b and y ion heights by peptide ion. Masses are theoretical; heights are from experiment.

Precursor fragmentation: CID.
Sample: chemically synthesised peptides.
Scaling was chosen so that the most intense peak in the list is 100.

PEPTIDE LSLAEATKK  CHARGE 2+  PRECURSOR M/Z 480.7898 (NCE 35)
147.113/7.0 (y1), 201.123/19.0 (b2), 275.208/2.0 (y2),
288.671/2.0 (y5++), 314.207/7.0 (b3), 324.190/2.0 (y6++),
376.255/8.0 (y3), 380.732/100.0 (y7++), 385.245/10.0 (b4),
407.737/2.0 (b8++), 424.248/87.0 (y8++), 447.293/22.0 (y4),
514.287/4.0 (b5), 576.335/44.0 (y5), 585.324/3.0 (b6),
647.372/90.0 (y6), 686.372/4.0 (b7), 760.456/77.0 (y7),
814.467/12.0 (b8), 847.488/27.0 (y8)

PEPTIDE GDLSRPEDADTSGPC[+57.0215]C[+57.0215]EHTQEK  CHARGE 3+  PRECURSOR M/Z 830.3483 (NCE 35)
276.155/6.2 (y2), 313.666/3.1 (b6++), 321.664/2.1 (y5++),
373.172/4.2 (b4), 386.185/8.3 (y6++), 404.214/9.4 (y3),
466.201/6.2 (y7++), 471.220/3.1 (b9++), 505.262/41.7 (y4),
528.733/14.6 (b10++), 529.273/31.2 (b5), 546.216/6.2 (y8++),
579.257/9.4 (b11++), 594.742/68.8 (y9++), 622.773/3.1 (b12++),
623.253/85.4 (y10++), 626.326/6.2 (b6), 642.321/44.8 (y5),
651.284/3.1 (b13++), 666.769/34.4 (y11++), 699.810/15.6 (b14++),
717.293/93.8 (y12++), 755.368/29.2 (b7), 771.363/32.3 (y6),
774.806/10.4 (y13++), 779.826/4.2 (b15++), 810.325/72.9 (y14++),
859.841/3.1 (b16++), 867.838/9.4 (y15++), 870.395/76.0 (b8),
924.362/8.3 (b17++), 931.394/40.6 (y7), 932.360/13.5 (y16++),
941.432/14.6 (b9), 980.886/15.6 (y17++), 992.892/41.7 (b18++),
1043.416/20.8 (b19++), 1056.459/100.0 (b10), 1058.937/21.9 (y18++),
1091.424/11.5 (y8), 1102.453/2.1 (y19++), 1107.445/21.9 (b20++),
1157.507/22.9 (b11), 1158.995/11.5 (y20++), 1171.966/24.0 (b21++),
1188.477/49.0 (y9), 1216.508/3.1 (y21++), 1244.539/35.4 (b12),
1245.499/47.9 (y10), 1301.560/41.7 (b13), 1332.531/12.5 (y11),
1433.578/2.1 (y12), 1558.644/2.1 (b15), 1847.717/2.1 (b17)

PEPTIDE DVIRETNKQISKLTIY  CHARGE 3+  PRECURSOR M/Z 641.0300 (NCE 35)
182.081/3.0 (y1), 215.103/5.0 (b2), 295.165/7.0 (y2),
328.187/2.0 (b3), 396.213/1.0 (y3), 414.714/1.0 (b7++),
478.762/3.0 (b8++), 483.287/6.0 (y8++), 484.288/9.0 (b4),
509.297/6.0 (y4), 542.791/43.0 (b9++), 547.334/9.0 (y9++),
599.333/30.0 (b10++), 604.356/2.0 (y10++), 613.330/11.0 (b5),
654.880/2.0 (y11++), 706.896/18.0 (b12++), 714.378/8.0 (b6),
719.401/2.0 (y12++), 724.424/25.0 (y6), 763.438/52.0 (b13++),
797.452/7.0 (y13++), 813.962/51.0 (b14++), 828.421/20.0 (b7),
837.508/31.0 (y7), 853.994/10.0 (y14++), 870.504/100.0 (b15++),
956.516/41.0 (b8), 965.567/13.0 (y8)

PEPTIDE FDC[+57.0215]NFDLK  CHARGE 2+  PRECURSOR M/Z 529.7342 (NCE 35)
260.197/43.4 (y2), 261.650/6.1 (y4++), 263.103/28.3 (b2),
375.224/13.1 (y3), 398.687/31.3 (y6++), 423.133/17.2 (b3),
522.292/11.1 (y4), 537.176/5.1 (b4), 636.335/22.2 (y5),
684.245/7.1 (b5), 796.366/100.0 (y6), 799.272/43.4 (b6),
911.393/29.3 (y7), 912.356/19.2 (b7)

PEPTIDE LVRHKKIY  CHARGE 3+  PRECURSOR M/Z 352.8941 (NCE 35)
182.081/26.5 (y1), 185.134/18.4 (b3++), 213.160/6.1 (b2),
253.664/14.3 (b4++), 276.181/8.2 (y4++), 295.165/8.2 (y2),
317.711/18.4 (b5++), 344.711/12.2 (y5++), 369.261/6.1 (b3),
381.758/42.8 (b6++), 423.260/61.2 (y3), 438.301/67.3 (b7++),
472.295/100.0 (y7++), 506.320/10.2 (b4), 551.355/12.2 (y4),
634.415/12.2 (b5)

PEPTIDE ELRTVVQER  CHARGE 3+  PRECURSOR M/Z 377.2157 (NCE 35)
175.119/2.0 (y1), 216.614/13.0 (y3++), 266.148/40.0 (y4++),
300.179/2.0 (b5++), 304.162/18.0 (y2), 349.713/5.0 (b6++),
366.206/18.0 (y6++), 432.220/100.0 (y3), 444.257/3.0 (y7++),
500.283/1.0 (b4), 531.289/37.0 (y4), 599.351/2.0 (b5)

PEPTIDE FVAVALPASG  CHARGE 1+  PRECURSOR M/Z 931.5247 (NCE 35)
318.181/2.0 (b3), 331.161/7.0 (y4), 417.250/2.0 (b4),
444.245/7.0 (y5), 488.287/8.0 (b5), 515.282/3.0 (y6),
601.371/100.0 (b6), 614.351/3.0 (y7), 685.388/3.0 (y8),
698.424/3.0 (b7), 769.461/12.0 (b8), 856.493/43.0 (b9)

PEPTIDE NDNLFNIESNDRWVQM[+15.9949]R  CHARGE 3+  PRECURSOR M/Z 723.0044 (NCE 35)
230.077/4.0 (b2), 344.120/6.0 (b3), 446.235/2.0 (y6++),
457.204/13.0 (b4), 560.769/2.0 (y8++), 604.273/12.0 (b5),
668.807/24.0 (y10++), 782.370/44.0 (y12++), 831.400/2.0 (b7),
855.904/100.0 (y13++), 912.446/38.0 (y14++), 969.468/44.0 (y15++),
1026.981/4.0 (y16++)

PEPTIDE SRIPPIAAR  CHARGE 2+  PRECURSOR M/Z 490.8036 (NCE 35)
175.119/19.0 (y1), 227.642/50.0 (b4++), 244.140/39.0 (b2),
246.156/2.0 (y2), 264.169/5.0 (y5++), 276.169/2.0 (b5++),
312.695/32.0 (y6++), 317.193/4.0 (y3), 332.711/2.0 (b6++),
357.224/14.0 (b3), 368.229/7.0 (b7++), 369.237/2.0 (y7++),
403.748/4.0 (b8++), 430.277/3.0 (y4), 447.288/6.0 (y8++),
454.277/2.0 (b4), 527.330/16.0 (y5), 624.383/100.0 (y6),
664.414/19.0 (b6), 735.451/22.0 (b7), 737.467/60.0 (y7),
806.488/28.0 (b8)

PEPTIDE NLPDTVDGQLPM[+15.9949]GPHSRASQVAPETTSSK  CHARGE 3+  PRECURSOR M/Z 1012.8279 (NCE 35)
640.330/3.6 (b6), 724.871/7.1 (y14++), 749.368/14.3 (y7),
755.357/7.1 (b7), 820.405/7.1 (y8), 838.391/3.6 (b16++),
841.926/7.1 (y16++), 870.437/10.7 (y17++), 919.473/7.1 (y9),
940.437/7.1 (b9), 943.955/3.6 (y18++), 951.960/3.6 (b18++),
992.481/82.1 (y19++), 995.476/21.4 (b19++), 1049.023/21.4 (y20++),
1053.521/7.1 (b10), 1109.039/10.7 (b21++), 1113.053/3.6 (y21++),
1141.563/75.0 (y22++), 1144.558/10.7 (b22++), 1199.077/42.9 (y23++),
1248.611/14.3 (y24++), 1257.606/7.1 (b24++), 1299.135/14.3 (y25++),
1356.648/10.7 (y26++), 1405.175/100.0 (y27++)